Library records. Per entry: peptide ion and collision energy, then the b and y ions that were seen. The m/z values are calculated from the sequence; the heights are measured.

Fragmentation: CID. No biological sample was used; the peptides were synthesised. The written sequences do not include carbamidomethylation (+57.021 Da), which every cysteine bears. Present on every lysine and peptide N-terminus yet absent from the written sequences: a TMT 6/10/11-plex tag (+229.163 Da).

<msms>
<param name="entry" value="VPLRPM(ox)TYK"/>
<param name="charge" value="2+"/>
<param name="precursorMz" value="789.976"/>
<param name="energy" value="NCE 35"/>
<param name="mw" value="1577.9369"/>
<Mz>329.239 376.276 426.291 520.792 520.810 539.339 577.334 602.341 625.860 640.387 695.477 792.529 884.475 939.565 1040.576 1153.660 1203.676 1250.713</Mz>
<I>883 337 23 12 46 302 23 58 418 105 441 35 267 35 58 12 174 999</I>
<ann>"b1" "y1" "b2" "y6++" "b7++" "y2" "y7++" "b8++" "y8++" "y3" "b4" "b5" "y5" "b6" "y6" "y7" "b8" "y8"</ann>
</msms>

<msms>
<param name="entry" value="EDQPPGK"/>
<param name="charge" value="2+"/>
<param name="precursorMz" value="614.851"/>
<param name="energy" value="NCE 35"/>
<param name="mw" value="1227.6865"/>
<Mz>314.205 359.213 376.276 433.297 435.748 474.240 530.350 602.298 627.403 699.351 755.461 853.425 870.488</Mz>
<I>30 100 100 90 10 999 330 569 599 70 260 30 80</I>
<ann>"y4++" "b1" "y1" "y2" "y6++" "b2" "y3" "b3" "y4" "b4" "y5" "b6" "y6"</ann>
</msms>

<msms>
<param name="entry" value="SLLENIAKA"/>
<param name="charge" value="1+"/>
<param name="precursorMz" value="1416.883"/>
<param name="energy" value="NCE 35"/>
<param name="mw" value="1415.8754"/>
<Mz>430.286 447.313 518.350 543.370 631.434 672.413 745.477 786.456 874.520 899.540 970.577 987.604 1100.688 1327.835</Mz>
<I>128 228 371 257 157 457 471 999 200 828 599 328 128 471</I>
<ann>"b2" "y2" "y3" "b3" "y4" "b4" "y5" "b5" "y6" "b6" "b7" "y7" "y8" "b8"</ann>
</msms>

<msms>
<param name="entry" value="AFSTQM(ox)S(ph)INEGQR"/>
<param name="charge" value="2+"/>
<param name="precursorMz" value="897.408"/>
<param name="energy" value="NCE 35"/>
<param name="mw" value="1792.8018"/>
<Mz>301.207 303.178 358.688 360.199 442.187 448.276 489.242 515.705 535.308 579.734 603.284 630.258 636.355 673.774 716.369 747.308 764.414 883.367 911.449 1030.402 1078.448 1158.461 1191.532 1259.509 1305.575 1346.541 1434.617 1491.639 1493.609 1619.697</Mz>
<I>280 440 50 599 80 410 320 80 300 40 699 110 380 60 999 140 819 180 170 240 110 50 50 160 150 180 350 60 130 230</I>
<ann>"b1" "y2" "y6++" "y3" "y7++" "b2" "y4" "y8++" "b3" "y9++" "y5" "y10++" "b4" "y11++" "y6" "y12++" "b5" "y7" "b6" "y8" "b7" "y9" "b8" "y10" "b9" "y11" "b10" "b11" "y12" "b12"</ann>
</msms>

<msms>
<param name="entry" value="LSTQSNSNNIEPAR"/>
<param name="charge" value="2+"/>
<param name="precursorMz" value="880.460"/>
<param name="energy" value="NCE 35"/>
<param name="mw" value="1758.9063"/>
<Mz>343.209 430.286 472.251 531.334 585.336 615.297 659.393 699.378 746.425 813.421 860.468 900.453 947.500 1014.496 1061.542 1101.528 1175.585 1229.587 1288.669 1330.635 1417.667 1417.712 1514.765 1585.802</Mz>
<I>490 120 80 90 50 20 160 60 80 60 100 100 50 100 80 230 140 110 190 160 50 999 10 110</I>
<ann>"y3" "b2" "y4" "b3" "y5" "y11++" "b4" "y6" "b5" "y7" "b6" "y8" "b7" "y9" "b8" "y10" "b9" "y11" "b10" "y12" "y13" "b11" "b12" "b13"</ann>
</msms>

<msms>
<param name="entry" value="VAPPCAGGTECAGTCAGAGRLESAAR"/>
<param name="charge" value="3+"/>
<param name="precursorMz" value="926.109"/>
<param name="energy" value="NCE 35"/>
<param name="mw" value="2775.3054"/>
<Mz>329.239 400.276 401.730 404.225 494.270 497.328 529.789 533.268 609.804 646.352 660.328 688.839 724.357 754.412 804.372 825.449 859.474 868.894 882.471 939.492 947.928 976.439 987.533 1011.958 1040.540 1058.570 1065.988 1091.973 1122.530 1140.499 1169.582 1187.051 1189.026 1224.544 1230.567 1266.086 1301.604 1329.613 1400.650 1558.719 1607.738 1974.867</Mz>
<I>200 290 40 130 10 30 30 10 10 40 10 40 40 50 140 60 10 50 70 30 20 120 30 110 30 20 30 90 30 170 100 270 999 529 30 90 230 20 20 10 20 10</I>
<ann>"b1" "b2" "y7++" "y4" "y10++" "b3" "y11++" "y5" "y12++" "y6" "y13++" "y14++" "y15++" "b5" "y16++" "b6" "y8" "y17++" "b7" "b8" "y19++" "y20++" "y10" "y21++" "b9" "y11" "b20++" "y22++" "b21++" "y23++" "b10" "b22++" "y24++" "y25++" "b23++" "b24++" "b25++" "b11" "b12" "b14" "y16" "b19"</ann>
</msms>

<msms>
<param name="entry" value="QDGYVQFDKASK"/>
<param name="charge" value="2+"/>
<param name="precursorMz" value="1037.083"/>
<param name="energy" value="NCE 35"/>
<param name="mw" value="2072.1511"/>
<Mz>358.229 376.276 463.308 473.256 530.277 534.345 577.353 641.382 690.916 693.341 770.414 772.448 792.409 800.959 805.933 849.449 858.472 891.603 920.468 1006.630 1067.536 1153.698 1182.563 1281.757 1380.825 1539.821 1543.888 1600.910 1610.858 1697.890 1715.937</Mz>
<I>50 50 70 350 40 50 10 40 30 170 40 10 160 889 50 50 120 999 140 150 70 150 729 160 110 30 20 320 50 40 60</I>
<ann>"b1" "y1" "y2" "b2" "b3" "y3" "y6++" "y7++" "y8++" "b4" "b9++" "y9++" "b5" "y10++" "b10++" "b11++" "y11++" "y4" "b6" "y5" "b7" "y6" "b8" "y7" "y8" "b9" "y9" "y10" "b10" "b11" "y11"</ann>
</msms>

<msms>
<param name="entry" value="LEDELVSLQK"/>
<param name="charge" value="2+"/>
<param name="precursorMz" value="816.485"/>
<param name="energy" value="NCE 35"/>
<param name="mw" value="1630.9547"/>
<Mz>343.254 376.276 472.297 504.334 587.324 617.418 704.450 716.366 803.519 829.450 916.603 928.519 1015.551 1045.646 1128.635 1160.672 1256.694 1289.715</Mz>
<I>100 220 210 240 999 170 799 460 280 410 270 619 200 849 90 250 210 190</I>
<ann>"b1" "y1" "b2" "y2" "b3" "y3" "y4" "b4" "y5" "b5" "y6" "b6" "b7" "y7" "b8" "y8" "b9" "y9"</ann>
</msms>